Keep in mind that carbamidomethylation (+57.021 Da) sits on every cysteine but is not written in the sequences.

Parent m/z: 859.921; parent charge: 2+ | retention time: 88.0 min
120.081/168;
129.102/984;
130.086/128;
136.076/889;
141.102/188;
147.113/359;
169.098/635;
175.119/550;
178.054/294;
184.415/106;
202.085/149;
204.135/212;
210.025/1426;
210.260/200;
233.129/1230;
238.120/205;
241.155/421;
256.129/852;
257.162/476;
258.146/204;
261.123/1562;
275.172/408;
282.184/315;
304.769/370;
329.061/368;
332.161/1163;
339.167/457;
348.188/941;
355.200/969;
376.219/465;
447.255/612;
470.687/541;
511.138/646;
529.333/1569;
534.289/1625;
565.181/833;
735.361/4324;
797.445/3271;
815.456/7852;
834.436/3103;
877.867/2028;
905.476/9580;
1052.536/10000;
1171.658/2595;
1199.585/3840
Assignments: y1 = 147.113, y2 = 275.172, y3 = 376.219, y4 = 447.255, y5 = 534.289, y7 = 735.361, y8 = 834.436, y9 = 905.476, y10 = 1052.536, b2 = 261.123, b3 = 332.161, y1-H2O = 129.102, y1-NH3 = 130.086, y2-H2O = 257.162, y2-NH3 = 258.146, a2 = 233.129, int. PA-CO = 141.102, int. PA = 169.098, int. PAS-H2O = 238.120, int. PAS = 256.129, immonium F = 120.081, immonium Y = 136.076
Best match: YPASTFFAVSNSATQK [high, 99%]
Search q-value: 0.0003; Residues the ladder does not order: Y1-P2, S4-F6, S10-N11

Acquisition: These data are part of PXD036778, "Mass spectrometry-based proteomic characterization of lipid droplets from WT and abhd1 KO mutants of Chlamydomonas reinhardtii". The biological material was derived from Chlamydomonas reinhardtii. The sample: material: isolated lipid droplets; treatment: nitrogen starvation; genotype: abhd1-2 knockout. Digestion protease: trypsin. The spectra were recorded on Q Exactive HF.